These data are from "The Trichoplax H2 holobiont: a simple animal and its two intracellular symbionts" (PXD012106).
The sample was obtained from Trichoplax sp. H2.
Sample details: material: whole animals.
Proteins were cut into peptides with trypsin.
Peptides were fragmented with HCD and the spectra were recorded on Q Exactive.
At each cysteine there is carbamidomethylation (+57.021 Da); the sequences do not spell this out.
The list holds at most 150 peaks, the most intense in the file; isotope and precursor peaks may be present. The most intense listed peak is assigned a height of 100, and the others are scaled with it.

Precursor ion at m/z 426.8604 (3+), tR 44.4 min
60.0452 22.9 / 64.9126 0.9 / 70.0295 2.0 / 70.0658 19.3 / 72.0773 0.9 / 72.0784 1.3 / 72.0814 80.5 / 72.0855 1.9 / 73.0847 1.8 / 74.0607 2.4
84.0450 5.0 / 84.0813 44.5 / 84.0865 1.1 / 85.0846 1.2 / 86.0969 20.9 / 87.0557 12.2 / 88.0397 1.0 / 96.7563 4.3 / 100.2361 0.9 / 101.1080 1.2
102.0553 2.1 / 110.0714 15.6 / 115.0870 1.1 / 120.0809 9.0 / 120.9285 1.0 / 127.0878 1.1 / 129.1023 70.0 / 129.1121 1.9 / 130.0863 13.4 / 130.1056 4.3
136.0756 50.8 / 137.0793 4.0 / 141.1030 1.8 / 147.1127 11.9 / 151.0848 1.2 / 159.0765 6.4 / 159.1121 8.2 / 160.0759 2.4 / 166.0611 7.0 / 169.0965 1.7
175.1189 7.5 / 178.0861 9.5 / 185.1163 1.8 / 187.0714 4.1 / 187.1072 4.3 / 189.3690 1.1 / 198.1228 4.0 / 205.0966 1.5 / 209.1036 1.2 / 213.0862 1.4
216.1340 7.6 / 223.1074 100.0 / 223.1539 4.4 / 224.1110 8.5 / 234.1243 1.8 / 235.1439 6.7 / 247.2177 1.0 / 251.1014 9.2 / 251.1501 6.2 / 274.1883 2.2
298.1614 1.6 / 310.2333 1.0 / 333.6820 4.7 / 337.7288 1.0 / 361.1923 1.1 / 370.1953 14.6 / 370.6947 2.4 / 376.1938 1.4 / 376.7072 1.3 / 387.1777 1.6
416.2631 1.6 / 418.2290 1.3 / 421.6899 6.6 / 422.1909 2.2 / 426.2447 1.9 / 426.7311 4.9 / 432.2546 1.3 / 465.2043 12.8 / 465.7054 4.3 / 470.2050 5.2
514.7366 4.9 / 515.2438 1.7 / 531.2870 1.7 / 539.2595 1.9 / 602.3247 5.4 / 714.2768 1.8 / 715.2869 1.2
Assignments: 147.11 [y1], 74.06 [y1++], 470.21 [y3], 714.28 [y5], 421.69 [y6++], 465.20 [y7++], 514.74 [y8++], 251.10 [b2], 129.10 [y1-H2O], 130.09 [y1-NH3], 60.05 [a1], 223.11 [a2], 159.11 [internal VS-CO], 169.10 [internal VS-H2O], 187.11 [internal VS], 198.12 [internal SK-H2O], 216.13 [internal SK], 72.08 [Imm-V], 84.05 [Imm-E-H2O], 84.08 [Imm-K-NH3], 88.04 [Imm-D], 101.11 [Imm-K], 102.06 [Imm-E], 136.08 [Imm-Y], 73.08 [Imm-V 13C], 85.08 [Imm-K-NH3 13C], 130.11 [y1-H2O 13C], 137.08 [Imm-Y 13C], 224.11 [a2 13C], 422.19 [y6++ 13C], 465.71 [y7++ 13C], 715.29 [y5 13C]
Rank 1: SYVSKEDCYK
Posterior probability: 0.99
PTMs: only the fixed ones
Monoisotopic mass: 1277.5598 Da
Precursor mass error: -0.3 ppm
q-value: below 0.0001